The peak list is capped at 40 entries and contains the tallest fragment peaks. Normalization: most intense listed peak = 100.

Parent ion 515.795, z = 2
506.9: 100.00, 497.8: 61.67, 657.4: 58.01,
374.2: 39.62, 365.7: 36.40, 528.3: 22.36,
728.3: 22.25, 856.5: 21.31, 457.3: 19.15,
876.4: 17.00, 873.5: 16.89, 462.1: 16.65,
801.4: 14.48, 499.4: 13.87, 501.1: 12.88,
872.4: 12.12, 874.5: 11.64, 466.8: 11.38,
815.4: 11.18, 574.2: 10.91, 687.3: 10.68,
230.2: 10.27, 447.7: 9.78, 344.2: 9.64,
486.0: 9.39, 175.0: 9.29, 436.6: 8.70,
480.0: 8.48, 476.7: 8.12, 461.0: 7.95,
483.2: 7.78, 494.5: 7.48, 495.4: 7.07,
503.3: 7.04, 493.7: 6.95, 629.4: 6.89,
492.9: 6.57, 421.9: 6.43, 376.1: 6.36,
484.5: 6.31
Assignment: [+229.1629]-NLAEAQR
Confidence: 99%
Other contenders: none in contention
Theoretical neutral mass: 1029.5770 Da
Intensity explained: 49%
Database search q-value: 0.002
Source protein: Electrogenic aspartate/glutamate antiporter SLC25A13, mitochondrial (Slc25a13, F1LZW6)
Taxon: Rattus norvegicus
Peptide ends: one end was not made by the enzyme
Residues the ladder does not order: none
Annotated peaks:
  175.0 y1+
  344.2 b1+
  374.2 y3+
  457.3 b2+
  503.3 y4+
  506.9 parent-H2O++
  528.3 b3+
  574.2 y5+
  629.4 a4+
  657.4 b4+
  687.3 y6+
  728.3 b5+
  856.5 b6+

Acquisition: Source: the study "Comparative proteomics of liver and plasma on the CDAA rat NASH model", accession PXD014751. The sample analysed here came from Rattus norvegicus. Experimental condition: strain: Han Wistar (RjHan:WI); time: 12 weeks on diet; diet: CDAA and CSAA animals mixed in one TMT plex. Peptides were generated by digestion with trypsin. Measured on Orbitrap Fusion Lumos (CID). MS2 resolution: low (0.5 m/z tolerance).